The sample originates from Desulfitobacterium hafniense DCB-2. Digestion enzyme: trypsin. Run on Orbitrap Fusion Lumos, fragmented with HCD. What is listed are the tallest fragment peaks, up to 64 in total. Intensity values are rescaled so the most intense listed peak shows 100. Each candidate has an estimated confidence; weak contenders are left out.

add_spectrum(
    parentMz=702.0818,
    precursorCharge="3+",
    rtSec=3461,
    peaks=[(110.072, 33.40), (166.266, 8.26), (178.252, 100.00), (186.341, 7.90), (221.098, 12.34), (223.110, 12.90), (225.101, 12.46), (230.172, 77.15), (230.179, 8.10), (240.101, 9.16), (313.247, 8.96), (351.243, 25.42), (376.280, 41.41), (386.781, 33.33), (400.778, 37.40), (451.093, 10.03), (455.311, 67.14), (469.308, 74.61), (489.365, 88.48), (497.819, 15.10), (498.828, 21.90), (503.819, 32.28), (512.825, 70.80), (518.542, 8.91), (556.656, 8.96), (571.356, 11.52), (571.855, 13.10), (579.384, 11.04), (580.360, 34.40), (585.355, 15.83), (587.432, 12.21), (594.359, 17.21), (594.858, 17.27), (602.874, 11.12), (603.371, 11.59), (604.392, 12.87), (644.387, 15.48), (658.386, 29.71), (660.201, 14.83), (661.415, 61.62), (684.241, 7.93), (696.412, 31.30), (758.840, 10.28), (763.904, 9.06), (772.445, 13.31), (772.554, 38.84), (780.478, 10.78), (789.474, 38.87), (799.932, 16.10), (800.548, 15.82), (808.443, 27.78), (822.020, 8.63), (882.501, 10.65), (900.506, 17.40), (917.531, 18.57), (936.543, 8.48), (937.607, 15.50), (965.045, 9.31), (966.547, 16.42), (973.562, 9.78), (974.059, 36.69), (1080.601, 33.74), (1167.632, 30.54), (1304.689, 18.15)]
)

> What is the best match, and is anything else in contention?
(tmt)-K(tmt)NVHSYQQGDLK(tmt) (confident)

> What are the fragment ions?
  110.07 imm H
  225.10 internal-HS
  230.17 tag ion
  351.24 b2^2
  376.28 y1
  400.78 b3^2
  469.31 b4^2
  489.37 y2
  503.82 b5-H2O^2
  512.83 b5^2
  585.36 b6-H2O^2
  587.43 b1
  594.36 b6^2
  594.86 b6^2 iso1
  604.39 y3
  644.39 y4-NH3
  658.39 b7^2
  661.42 y4
  696.41 prec-NH3^3
  772.45 y5-NH3
  772.55 a3
  789.47 y5
  799.93 b10-NH3^2
  800.55 b3
  808.44 b10^2
  900.51 y6-NH3
  917.53 y6
  937.61 b4
  1080.60 y7
  1167.63 y8
  1304.69 y9